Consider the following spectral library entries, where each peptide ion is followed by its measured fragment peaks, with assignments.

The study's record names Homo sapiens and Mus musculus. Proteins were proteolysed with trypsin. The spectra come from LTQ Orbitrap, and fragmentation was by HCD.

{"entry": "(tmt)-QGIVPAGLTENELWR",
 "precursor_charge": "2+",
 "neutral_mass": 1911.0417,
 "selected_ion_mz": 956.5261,
 "mz": [110.071,141.102,158.092,159.091,169.097,173.149,175.119,178.347,178.353,186.153,188.159,226.118,230.170,244.092,247.196,248.180,311.207,327.145,330.233,339.202,344.171,357.176,358.229,361.197,376.275,387.256,415.250,422.239,440.249,474.182,474.281,483.312,500.339,506.773,527.350,528.334,569.292,599.407,603.323,627.401,683.331,700.340,712.388,717.366,795.490,812.376,852.511,925.456,947.455,965.595,1068.079,1068.578,1117.559,1188.596,1267.638,1268.622,1285.647,1384.715,1497.797,1554.820,1736.896,1753.913,1754.915,1756.926],
 "intensity": [5,6,7,13,6,7,37,58,11,5,8,18,72,9,9,5,12,5,26,12,14,6,43,9,9,5,89,10,5,7,17,5,69,8,7,100,10,15,9,67,6,8,6,26,10,12,18,5,9,9,6,10,12,10,8,9,93,24,7,24,7,16,22,9],
 "assignment": ["","int(PA-CO)","y1-NH3+","imm W","int(PA)","","y1+","","","","","int(PAG)","tag ion","int(EN)","","","","","a1+","int(PAGL)","y2-NH3+","int(NEL)","b1+","y2+","","a2+","b2+","","int(PAGLT)","int(TENE)","y3+","","a3+","","","b3+","int(PAGLTE)","a4+","y4+","b4+","","y5-NH3+","","y5+","b6+","","b7+","","y7+","b8+","","","y9+","y10+","y11-H2O+","y11-NH3+","y11+","y12+","y13+","y14+","","","",""]}
Confidence: 0.99

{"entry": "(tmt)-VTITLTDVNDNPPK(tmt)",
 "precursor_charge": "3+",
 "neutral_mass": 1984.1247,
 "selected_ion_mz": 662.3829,
 "mz": [110.071,120.080,136.075,175.118,178.350,187.107,197.128,215.138,217.081,230.076,230.170,237.168,248.180,285.694,298.175,301.243,313.707,325.689,329.238,345.196,366.165,370.249,376.150,376.276,394.160,420.773,430.286,473.329,489.359,490.225,515.376,525.360,535.307,543.370,552.371,563.302,570.381,572.831,600.392,605.252,607.291,626.407,634.375,644.418,684.424,716.487,717.488,718.335,739.491,757.501,817.403,834.418,835.420,840.539,858.549,913.492,930.486,955.565,973.576,979.582,1072.645,1165.647,1168.656,1301.713],
 "intensity": [10,10,24,14,16,7,5,5,7,9,50,7,16,25,6,6,7,39,15,10,5,5,5,65,9,7,23,100,6,7,6,5,15,35,7,29,73,5,7,5,16,28,5,62,7,6,8,10,11,27,13,6,9,5,12,5,7,9,72,5,6,12,23,5],
 "assignment": ["","","","","","","int(TI-H2O)","int(TI)","int(TD)","int(ND)","tag ion","y2++","","y3++","","a1+","","","b1+","","","","","y1+","","","b2+","y2+","","","a3+","b3-H2O+","","b3+","y3-H2O+","","y3+","","","","","b4-H2O+","","b4+","y4+","","","","b5-H2O+","b5+","","","","b6-H2O+","b6+","y6+","","b7-H2O+","b7+","","b8+","","","b10+"]}
Confidence: 0.99